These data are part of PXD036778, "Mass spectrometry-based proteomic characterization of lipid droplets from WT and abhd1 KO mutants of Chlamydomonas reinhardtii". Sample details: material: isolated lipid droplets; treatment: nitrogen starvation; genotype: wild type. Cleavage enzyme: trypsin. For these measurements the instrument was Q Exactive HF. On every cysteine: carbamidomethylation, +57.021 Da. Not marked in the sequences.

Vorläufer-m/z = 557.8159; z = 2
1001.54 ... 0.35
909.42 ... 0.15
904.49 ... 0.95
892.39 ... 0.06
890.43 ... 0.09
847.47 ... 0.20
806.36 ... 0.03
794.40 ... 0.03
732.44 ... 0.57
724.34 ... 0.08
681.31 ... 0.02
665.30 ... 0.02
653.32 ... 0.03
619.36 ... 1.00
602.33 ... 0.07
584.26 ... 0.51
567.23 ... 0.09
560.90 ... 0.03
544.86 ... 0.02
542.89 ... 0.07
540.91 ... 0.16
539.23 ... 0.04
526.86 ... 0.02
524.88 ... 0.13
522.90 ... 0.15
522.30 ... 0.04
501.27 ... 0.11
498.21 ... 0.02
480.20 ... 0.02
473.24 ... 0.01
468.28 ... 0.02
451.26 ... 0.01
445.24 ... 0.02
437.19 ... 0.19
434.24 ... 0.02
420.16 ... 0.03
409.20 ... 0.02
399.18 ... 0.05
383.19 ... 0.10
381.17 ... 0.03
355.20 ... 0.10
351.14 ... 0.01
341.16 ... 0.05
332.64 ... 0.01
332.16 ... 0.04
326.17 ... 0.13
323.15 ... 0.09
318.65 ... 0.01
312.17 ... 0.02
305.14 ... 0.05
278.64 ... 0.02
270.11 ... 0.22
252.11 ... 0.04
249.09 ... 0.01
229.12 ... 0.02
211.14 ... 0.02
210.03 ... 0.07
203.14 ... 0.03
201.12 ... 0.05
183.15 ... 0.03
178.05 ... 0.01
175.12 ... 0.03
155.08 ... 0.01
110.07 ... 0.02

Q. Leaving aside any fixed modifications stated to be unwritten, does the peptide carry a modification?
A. No, nothing to report.

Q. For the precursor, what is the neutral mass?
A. 1113.617 Da, from (m/z − 1.00728) × 2.

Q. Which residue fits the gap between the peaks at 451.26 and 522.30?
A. Observed difference: 71.04. Matching residue: alanine (A). Residue mass: 71.04.

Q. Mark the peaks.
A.
  175.12 y1 +R
  451.26 y3 +YL
  522.30 y4 +A
  619.36 y5 +P
  732.44 y6 +L
  847.47 y7 +D
  904.49 y8 +G
  1001.54 y9 +P
  501.27 y9++
  211.14 b2 +LP
  383.19 b4 +GD
  434.24 y3-NH3
  602.33 y5-NH3
  183.15 a2
  355.20 a4
  155.08 int(PG)
  201.12 int(DL-CO)
  229.12 int(DL)
  270.11 int(PGD)
  326.17 int(DLP)
  445.24 int(LPAY)

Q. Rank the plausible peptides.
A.
#1 LPGDLPAYLR, 0.99

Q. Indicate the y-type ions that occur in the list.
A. y1, y3, y4, y5, y6, y7, y8 and y9.